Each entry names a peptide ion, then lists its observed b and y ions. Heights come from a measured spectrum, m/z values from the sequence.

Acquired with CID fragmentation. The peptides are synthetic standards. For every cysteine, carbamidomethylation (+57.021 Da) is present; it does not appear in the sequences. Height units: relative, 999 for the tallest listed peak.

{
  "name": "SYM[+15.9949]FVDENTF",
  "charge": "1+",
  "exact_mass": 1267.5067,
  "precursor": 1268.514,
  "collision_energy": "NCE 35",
  "peak_mz": [398.138, 510.219, 545.206, 625.246, 644.275, 724.315, 759.302, 871.383, 888.344, 1002.387, 1018.419, 1103.435],
  "y": [40, 10, 110, 30, 370, 70, 200, 90, 420, 270, 120, 999],
  "assignment": ["b3", "y4", "b4", "y5", "b5", "y6", "b6", "y7", "b7", "b8", "y8", "b9"]
}

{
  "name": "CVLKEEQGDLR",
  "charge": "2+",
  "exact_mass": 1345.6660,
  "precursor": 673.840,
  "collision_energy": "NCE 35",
  "peak_mz": [260.106, 288.203, 315.668, 373.190, 403.230, 460.251, 487.749, 501.285, 530.242, 544.291, 586.784, 588.310, 593.825, 630.328, 717.353, 759.371, 846.395, 887.429, 944.451, 974.490, 1059.478, 1087.574, 1172.562],
  "y": [120, 869, 10, 140, 10, 60, 60, 50, 20, 200, 20, 160, 60, 180, 210, 80, 509, 70, 20, 340, 999, 240, 30],
  "assignment": ["b2", "y2", "b5^2+", "b3", "y3", "y4", "y8^2+", "b4", "b9^2+", "y9^2+", "b10^2+", "y5", "y10^2+", "b5", "y6", "b6", "y7", "b7", "b8", "y8", "b9", "y9", "b10"]
}

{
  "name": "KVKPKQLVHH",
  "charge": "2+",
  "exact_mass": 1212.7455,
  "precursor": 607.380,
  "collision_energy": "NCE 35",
  "peak_mz": [228.171, 293.136, 356.266, 392.204, 411.782, 429.751, 453.318, 461.316, 493.798, 505.288, 529.845, 543.333, 581.413, 633.347, 709.472, 761.442, 822.556, 858.494, 921.624, 986.589, 1058.683, 1085.658],
  "y": [160, 70, 180, 20, 10, 70, 10, 10, 759, 40, 490, 679, 130, 60, 30, 30, 60, 999, 490, 90, 829, 20],
  "assignment": ["b2", "y2", "b3", "y3", "b7^2+", "y7^2+", "b4", "b8^2+", "y8^2+", "y4", "b9^2+", "y9^2+", "b5", "y5", "b6", "y6", "b7", "y7", "b8", "y8", "b9", "y9"]
}

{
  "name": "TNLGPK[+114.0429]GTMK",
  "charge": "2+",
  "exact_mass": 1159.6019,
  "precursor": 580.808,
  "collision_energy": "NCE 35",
  "peak_mz": [216.098, 278.153, 329.182, 339.684, 379.201, 386.203, 388.210, 416.721, 436.222, 442.235, 473.263, 483.256, 507.755, 530.284, 678.360, 725.394, 775.413, 782.416, 832.435, 883.463, 945.519, 1014.504],
  "y": [360, 30, 180, 30, 30, 100, 60, 90, 290, 10, 739, 20, 50, 90, 30, 130, 480, 30, 999, 30, 340, 150],
  "assignment": ["b2", "y2", "b3", "y5^2+", "y3", "b4", "y6^2+", "y7^2+", "y4", "b8^2+", "y8^2+", "b5", "b9^2+", "y9^2+", "y5", "b6", "y6", "b7", "y7", "b8", "y8", "b9"]
}

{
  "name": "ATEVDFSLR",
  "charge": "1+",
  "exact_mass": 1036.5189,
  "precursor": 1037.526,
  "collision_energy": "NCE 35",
  "peak_mz": [375.235, 516.230, 522.303, 637.330, 663.298, 736.399, 750.330, 863.415, 865.441],
  "y": [30, 20, 999, 50, 20, 360, 20, 30, 30],
  "assignment": ["y3", "b5", "y4", "y5", "b6", "y6", "b7", "b8", "y7"]
}